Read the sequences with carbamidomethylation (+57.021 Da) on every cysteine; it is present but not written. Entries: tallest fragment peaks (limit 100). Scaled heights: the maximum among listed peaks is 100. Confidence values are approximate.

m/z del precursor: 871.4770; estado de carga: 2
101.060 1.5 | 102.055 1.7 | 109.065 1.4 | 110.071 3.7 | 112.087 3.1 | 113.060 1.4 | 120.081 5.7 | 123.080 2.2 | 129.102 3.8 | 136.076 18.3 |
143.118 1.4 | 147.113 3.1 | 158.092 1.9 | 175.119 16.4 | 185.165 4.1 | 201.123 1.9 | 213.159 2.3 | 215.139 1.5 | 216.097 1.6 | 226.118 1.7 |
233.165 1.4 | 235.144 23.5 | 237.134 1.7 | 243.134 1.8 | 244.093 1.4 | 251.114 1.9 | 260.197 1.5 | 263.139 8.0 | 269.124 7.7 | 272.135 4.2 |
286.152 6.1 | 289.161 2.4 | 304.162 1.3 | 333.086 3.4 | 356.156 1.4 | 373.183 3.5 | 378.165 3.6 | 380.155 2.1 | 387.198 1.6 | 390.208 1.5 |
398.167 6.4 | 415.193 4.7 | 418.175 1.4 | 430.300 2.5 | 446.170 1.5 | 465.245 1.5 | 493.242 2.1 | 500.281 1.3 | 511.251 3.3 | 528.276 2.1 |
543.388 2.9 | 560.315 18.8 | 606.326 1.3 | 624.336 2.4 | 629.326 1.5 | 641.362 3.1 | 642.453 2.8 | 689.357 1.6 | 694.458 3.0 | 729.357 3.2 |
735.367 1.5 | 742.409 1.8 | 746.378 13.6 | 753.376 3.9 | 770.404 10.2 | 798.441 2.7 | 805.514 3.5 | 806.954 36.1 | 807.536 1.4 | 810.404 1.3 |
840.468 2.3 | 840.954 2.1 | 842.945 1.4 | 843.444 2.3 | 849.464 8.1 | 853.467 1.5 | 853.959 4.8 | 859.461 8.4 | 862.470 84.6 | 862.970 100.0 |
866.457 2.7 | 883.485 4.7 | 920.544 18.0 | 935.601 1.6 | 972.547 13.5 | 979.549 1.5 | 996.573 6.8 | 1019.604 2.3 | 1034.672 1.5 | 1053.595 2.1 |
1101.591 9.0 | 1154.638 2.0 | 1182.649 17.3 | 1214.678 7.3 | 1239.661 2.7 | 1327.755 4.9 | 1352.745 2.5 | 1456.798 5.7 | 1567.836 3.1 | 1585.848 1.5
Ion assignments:
175.119: y1
289.161: y2
390.208: y3
560.315: y5
689.357: y6
746.378: y7
859.461: y8
972.547: y9
1101.591: y10
1214.678: y11
1327.755: y12
1456.798: y13
806.954: y14++
286.152: b2
415.193: b3
528.276: b4
641.362: b5
770.404: b6
883.485: b7
996.573: b8
1053.595: b9
1239.661: b11
1352.745: b12
1567.836: b14
158.092: y1-NH3
272.135: y2-NH3
373.183: y3-NH3
729.357: y7-NH3
798.441: y14-NH3++
269.124: b2-NH3
398.167: b3-NH3
511.251: b4-NH3
624.336: b5-NH3
753.376: b6-NH3
866.457: b7-NH3
979.549: b8-NH3
102.055: a1
387.198: a3
500.281: a4
742.409: a6
862.470: p-H2O++
862.970: p-NH3++
215.139: LT internal
216.097: TN internal
243.134: EI internal
244.093: GEG internal
112.087: imm. R-NH3
Match: EREILELIGEGLTNR
Confidence: 0.99
Lower-ranked matches: none in contention
Formula: C74H128N22O26
Error: +1.4 ppm
Bond coverage: 14 of 14
Precursor neutral mass: 1740.939 Da

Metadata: The proteins underwent trypsin digestion. MS/MS on Orbitrap Exploris 480, fragmentation by HCD.